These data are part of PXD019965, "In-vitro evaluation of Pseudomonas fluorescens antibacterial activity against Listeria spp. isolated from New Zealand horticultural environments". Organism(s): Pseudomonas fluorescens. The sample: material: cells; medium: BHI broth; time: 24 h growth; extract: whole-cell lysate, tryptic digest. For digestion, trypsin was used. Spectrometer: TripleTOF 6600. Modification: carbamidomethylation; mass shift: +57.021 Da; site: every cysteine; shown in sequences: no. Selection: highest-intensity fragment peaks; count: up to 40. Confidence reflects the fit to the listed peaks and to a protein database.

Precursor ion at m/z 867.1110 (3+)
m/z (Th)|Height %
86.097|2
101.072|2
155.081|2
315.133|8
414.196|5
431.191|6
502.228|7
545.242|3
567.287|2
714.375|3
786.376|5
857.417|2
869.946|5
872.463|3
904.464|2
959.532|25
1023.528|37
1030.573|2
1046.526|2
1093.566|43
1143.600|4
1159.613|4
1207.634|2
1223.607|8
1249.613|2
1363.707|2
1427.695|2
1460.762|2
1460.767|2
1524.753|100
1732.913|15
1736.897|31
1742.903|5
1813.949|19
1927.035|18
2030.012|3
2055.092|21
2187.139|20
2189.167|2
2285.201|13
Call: GEQVMQIASESINNENLLQLGRR (0.90)
Modified residues: none | Mass error: -2.8 ppm | Explained intensity: 33% | Precursor neutral mass: 2598.311 Da
Identified fragments: y19(2+) at 1093.566; y18 at 2055.092; y16 at 1813.949; y17 at 1927.035; y20 at 2285.201; b3 at 315.133; b7 at 786.376; b4 at 414.196; y15 at 1742.903; b5 at 545.242; Imm-L/I at 86.097; b8 at 857.417; Imm-Q at 101.072